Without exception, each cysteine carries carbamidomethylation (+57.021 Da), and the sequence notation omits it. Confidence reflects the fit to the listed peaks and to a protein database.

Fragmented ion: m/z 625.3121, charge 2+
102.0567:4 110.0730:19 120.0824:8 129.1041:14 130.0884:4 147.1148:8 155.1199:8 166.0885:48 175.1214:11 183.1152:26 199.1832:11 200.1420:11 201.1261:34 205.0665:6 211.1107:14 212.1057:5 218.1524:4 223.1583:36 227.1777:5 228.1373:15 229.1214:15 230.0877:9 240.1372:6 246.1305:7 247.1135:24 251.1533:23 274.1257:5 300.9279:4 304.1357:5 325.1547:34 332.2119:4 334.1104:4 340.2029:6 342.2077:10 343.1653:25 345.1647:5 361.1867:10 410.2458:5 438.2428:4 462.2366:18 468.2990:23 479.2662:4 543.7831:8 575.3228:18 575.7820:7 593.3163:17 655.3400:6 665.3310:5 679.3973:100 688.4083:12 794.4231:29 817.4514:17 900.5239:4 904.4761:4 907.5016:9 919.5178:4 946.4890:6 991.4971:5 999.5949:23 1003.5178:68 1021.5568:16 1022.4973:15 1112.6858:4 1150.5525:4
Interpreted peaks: y1 +R at 175.1214; y3 +GE at 361.1867; y4 +T at 462.2366; y5 +L at 575.3228; y6 +L at 688.4083; y7 +E at 817.4514; y8 +E at 946.4890; y9 +G at 1003.5178; y10 +M(+15.99) at 1150.5525; y10 2+ at 575.7820; b2 +VM(+15.99) at 247.1135; b3 +G at 304.1357; y10-CH4SO 2+ at 543.7831; b2-CH4SO at 183.1152; b3-CH4SO at 240.1372; precursor-CH4SO 2+ at 593.3163; internal-M(+15.99)GE at 334.1104; E immonium at 102.0567
Possible peptides:
1) VM(+15.99)GEELLTGER [90%]
Cleavages seen: 9 of 10
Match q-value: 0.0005
Protein: Acyl-CoA thioesterase (RAK27_09930, A0AAW9JWI2)
Organism: Carnobacterium maltaromaticum
Measured neutral mass: 1248.610 Da
Probably co-isolated: HIVEIQQALAK [z=2] - y1 at 147.1148; y2 at 218.1524; b2 at 251.1533; b4 at 479.2662; y8 at 900.5239; y9 at 999.5949; y10 at 1112.6858

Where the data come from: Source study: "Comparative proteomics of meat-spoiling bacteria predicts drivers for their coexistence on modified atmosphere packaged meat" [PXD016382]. Sample details: material: bacterial cells; medium: meat simulation medium; time: exponential growth phase. Digested with trypsin. Acquisition details: instrument Q Exactive HF-X, fragmentation HCD.